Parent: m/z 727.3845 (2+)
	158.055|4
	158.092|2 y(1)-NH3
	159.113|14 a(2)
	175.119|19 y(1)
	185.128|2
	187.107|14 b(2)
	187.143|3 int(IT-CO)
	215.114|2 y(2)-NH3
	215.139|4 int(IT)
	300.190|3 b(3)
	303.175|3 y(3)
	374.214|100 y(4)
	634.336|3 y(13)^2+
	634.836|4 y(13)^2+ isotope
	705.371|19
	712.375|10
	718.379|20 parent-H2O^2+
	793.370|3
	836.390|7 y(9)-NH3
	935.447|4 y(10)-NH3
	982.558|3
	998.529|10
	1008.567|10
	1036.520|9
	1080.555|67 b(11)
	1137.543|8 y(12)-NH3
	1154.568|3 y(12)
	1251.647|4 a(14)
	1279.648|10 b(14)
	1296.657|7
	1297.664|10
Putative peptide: SVITTVISAADAAGR and a sodium ion in place of a proton (+21.982 Da), position not fixed by the fragments
Certainty: 0.40
Other possibilities: none of these, probability 0.60

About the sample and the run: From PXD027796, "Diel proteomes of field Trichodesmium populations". Field populations of the nitrogen-fixing cyanobacterium Trichodesmium were sampled over a diel cycle in the subtropical Atlantic to follow day-night oscillations of the proteome. Colonies were collected in biological triplicate at several time points, and the study asks how photosynthesis and nitrogen fixation can occur together during the day. The sample: organism: Trichodesmium; material: colonies of mixed morphology; setting: open ocean surface, subtropical Atlantic; extract: SDS protein extract, tryptic digest. The enzyme used for digestion was trypsin. The data come from Q Exactive HF.